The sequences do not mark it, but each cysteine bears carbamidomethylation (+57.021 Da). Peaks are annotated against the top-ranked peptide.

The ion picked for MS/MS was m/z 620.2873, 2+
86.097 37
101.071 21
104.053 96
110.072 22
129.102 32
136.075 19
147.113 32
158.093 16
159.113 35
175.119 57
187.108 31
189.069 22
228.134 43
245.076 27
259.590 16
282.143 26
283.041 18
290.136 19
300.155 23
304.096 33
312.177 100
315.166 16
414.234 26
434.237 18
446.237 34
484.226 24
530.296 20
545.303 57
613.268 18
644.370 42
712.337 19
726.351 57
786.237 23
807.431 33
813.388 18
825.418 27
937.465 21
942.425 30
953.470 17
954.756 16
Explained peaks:
104.053	Imm-M
545.303	y5
644.370	y6
446.237	y4
807.431	y7
304.096	b3
147.113	y1
129.102	y1-H2O
189.069	b2
101.071	Imm-Q
136.075	Imm-Y
315.166	y3-NH3
Assignment: MGDEYVVNGQK [high]
Modifications: none
Molecular formula: C52H82N14O19S
Error: -0.1 ppm
Share of listed intensity explained: 35%
Bond coverage: 7 of 10
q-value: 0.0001
Species: Sparus aurata
Stretches of unproven order: M1-G2, N8-Q10

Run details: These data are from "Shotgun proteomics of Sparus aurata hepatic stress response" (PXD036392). The sample was obtained from Sparus aurata. Sample details: material: liver; trial: overcrowding; time: 54 days. Proteolysis: trypsin. Spectra were acquired on Q Exactive.